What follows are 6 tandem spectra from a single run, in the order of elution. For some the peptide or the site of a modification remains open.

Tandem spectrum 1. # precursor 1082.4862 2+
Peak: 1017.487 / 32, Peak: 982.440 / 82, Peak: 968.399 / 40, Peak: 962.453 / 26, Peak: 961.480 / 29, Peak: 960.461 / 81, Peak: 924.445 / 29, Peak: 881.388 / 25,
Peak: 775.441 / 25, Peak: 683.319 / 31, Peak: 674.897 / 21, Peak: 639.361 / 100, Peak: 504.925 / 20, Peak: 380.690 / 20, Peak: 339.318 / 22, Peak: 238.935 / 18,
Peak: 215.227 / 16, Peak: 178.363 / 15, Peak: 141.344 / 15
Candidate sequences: no reliable match

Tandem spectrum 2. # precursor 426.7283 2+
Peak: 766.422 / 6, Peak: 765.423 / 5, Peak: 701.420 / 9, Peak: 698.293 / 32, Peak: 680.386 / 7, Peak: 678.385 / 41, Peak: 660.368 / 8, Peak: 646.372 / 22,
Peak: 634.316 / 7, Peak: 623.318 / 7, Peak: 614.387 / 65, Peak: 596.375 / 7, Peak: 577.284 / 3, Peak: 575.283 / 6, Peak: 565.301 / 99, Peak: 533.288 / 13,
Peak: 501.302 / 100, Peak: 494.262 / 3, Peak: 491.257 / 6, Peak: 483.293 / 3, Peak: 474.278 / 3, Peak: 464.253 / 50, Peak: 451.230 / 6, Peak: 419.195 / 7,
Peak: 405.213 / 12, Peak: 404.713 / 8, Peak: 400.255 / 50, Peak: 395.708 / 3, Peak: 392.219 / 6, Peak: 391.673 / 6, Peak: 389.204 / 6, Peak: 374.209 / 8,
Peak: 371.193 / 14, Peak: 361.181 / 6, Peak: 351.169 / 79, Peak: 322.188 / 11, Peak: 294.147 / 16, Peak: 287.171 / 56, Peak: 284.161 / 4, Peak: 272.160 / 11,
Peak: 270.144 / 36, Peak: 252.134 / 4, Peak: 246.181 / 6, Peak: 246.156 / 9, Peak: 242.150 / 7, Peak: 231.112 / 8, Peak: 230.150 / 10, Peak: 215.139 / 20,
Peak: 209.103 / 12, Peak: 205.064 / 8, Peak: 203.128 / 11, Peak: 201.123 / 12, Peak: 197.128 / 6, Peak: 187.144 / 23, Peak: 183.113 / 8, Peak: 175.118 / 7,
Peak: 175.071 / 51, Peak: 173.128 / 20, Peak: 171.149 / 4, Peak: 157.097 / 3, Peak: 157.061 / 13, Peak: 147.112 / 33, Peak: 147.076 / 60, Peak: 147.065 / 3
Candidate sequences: {"SSLTIGM(+15.99)K": 0.90}
Precursor mass error: -0.2 ppm
Matched peaks:
147.112: y1
294.147: y2
351.169: y3
464.253: y4
565.301: y5
678.385: y6
765.423: y7
175.071: b2
389.204: b4
230.150: y2-CH4SO
287.171: y3-CH4SO
400.255: y4-CH4SO
501.302: y5-CH4SO
614.387: y6-CH4SO
660.368: y6-H2O
701.420: y7-CH4SO
374.209: y7-H2O++
157.061: b2-H2O
270.144: b3-H2O
371.193: b4-H2O
147.076: a2
173.128: int(SL-CO)
183.113: int(SL-H2O)
187.144: int(LT-CO)
197.128: int(LT-H2O)
201.123: int(SL)
205.064: int(GM(+15.99))
215.139: int(LT)
272.160: int(TIG)
419.195: int(TIGM(+15.99))

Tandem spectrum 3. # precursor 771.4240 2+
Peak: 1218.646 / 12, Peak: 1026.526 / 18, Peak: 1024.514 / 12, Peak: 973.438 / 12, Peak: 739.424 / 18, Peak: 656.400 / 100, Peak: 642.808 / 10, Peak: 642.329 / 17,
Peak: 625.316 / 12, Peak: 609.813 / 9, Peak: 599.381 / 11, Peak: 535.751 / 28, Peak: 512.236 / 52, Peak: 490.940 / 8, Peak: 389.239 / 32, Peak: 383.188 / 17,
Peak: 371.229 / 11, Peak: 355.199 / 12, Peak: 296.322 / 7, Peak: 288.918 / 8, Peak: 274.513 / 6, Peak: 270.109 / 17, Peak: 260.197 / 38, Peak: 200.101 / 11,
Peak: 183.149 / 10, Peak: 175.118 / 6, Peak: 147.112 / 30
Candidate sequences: {"IEKGTGGWGGPLELK": 0.55, "none of these": 0.45}
Matched peaks:
147.112: y1
260.197: y2
389.239: y3
599.381: y5
656.400: y6
371.229: b3

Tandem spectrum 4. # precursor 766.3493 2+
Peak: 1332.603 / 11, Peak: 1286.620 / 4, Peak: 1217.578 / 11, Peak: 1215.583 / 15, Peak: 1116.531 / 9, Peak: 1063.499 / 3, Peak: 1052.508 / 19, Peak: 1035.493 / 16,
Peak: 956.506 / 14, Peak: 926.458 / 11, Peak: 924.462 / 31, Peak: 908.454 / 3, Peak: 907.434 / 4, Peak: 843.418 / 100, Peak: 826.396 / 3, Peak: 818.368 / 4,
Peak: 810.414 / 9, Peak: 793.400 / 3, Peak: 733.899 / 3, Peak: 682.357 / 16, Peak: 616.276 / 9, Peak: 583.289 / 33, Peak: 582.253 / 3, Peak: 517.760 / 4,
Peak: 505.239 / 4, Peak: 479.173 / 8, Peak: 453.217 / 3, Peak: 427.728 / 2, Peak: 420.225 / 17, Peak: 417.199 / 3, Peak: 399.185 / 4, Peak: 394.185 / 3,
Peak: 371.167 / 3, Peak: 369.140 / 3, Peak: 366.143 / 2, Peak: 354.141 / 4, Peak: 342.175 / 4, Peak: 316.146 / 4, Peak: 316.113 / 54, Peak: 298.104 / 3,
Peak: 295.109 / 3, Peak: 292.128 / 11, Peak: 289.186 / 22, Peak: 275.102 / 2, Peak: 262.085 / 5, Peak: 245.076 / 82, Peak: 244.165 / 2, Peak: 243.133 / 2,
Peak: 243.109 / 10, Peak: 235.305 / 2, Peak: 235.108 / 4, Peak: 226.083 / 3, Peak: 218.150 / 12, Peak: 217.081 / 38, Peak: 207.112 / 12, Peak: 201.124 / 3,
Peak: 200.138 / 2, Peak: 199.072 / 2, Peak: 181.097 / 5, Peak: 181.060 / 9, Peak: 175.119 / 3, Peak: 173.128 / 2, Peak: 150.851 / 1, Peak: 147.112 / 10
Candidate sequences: not identified

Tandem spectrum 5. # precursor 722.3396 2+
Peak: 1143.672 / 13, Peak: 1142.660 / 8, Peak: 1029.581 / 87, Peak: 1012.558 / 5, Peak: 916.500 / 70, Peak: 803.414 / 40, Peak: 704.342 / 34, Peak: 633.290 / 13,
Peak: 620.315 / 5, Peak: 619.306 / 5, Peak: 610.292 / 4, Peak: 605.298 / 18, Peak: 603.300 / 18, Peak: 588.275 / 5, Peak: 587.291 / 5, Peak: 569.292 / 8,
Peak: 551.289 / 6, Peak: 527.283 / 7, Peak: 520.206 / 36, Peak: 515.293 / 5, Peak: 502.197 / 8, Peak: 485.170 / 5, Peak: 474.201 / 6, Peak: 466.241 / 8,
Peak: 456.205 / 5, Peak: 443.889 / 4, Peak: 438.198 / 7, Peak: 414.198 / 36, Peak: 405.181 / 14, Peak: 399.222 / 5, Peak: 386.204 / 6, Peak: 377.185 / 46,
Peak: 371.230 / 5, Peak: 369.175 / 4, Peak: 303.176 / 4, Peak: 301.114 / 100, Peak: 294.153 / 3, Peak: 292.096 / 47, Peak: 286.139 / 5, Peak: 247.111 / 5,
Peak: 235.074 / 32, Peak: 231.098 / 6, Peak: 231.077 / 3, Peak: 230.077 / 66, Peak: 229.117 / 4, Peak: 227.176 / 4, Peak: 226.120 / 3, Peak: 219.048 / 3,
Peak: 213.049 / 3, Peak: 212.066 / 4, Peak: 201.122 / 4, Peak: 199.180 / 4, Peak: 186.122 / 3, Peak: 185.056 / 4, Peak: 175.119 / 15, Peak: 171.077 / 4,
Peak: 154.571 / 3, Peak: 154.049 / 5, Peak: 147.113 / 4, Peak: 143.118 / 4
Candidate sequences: unknown
Seems to contain ions of: DNAIILVTHYQR (2+), giving y1 175.119, b2 230.077, b3 301.114, y2 303.176, b4 414.198, y3 466.241, b5 527.283, y4 603.300, y5 704.342, y6 803.414, y7 916.500, y8 1029.581, y9 1142.660

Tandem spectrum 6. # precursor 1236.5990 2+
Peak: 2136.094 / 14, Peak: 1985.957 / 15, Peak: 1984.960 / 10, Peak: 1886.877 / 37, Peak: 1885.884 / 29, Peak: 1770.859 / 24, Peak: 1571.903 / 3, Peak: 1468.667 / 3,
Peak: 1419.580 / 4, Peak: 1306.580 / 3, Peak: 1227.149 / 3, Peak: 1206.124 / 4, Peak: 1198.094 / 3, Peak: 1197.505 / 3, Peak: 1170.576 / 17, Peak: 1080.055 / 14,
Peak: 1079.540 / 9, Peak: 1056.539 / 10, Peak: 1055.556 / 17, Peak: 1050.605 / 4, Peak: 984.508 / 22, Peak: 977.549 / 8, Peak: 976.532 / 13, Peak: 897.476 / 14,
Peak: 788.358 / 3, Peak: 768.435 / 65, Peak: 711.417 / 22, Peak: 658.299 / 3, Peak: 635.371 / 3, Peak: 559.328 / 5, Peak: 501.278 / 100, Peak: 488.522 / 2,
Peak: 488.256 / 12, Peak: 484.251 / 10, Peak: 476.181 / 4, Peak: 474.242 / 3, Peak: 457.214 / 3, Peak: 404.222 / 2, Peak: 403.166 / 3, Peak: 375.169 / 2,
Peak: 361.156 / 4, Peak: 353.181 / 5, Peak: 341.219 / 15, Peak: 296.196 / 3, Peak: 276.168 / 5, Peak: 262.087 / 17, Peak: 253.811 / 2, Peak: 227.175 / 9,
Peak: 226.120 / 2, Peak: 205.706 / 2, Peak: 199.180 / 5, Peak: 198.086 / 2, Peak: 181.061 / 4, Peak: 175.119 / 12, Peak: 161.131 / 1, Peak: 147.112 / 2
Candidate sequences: no confident match

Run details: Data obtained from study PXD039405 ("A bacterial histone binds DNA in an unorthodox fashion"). Conditions of this sample: organism: Bdellovibrio bacteriovorus; material: cells; extract: whole cell extract; method: Q Exactive, HCD, 120 min gradient. For digestion, trypsin was used. Fragmentation: HCD.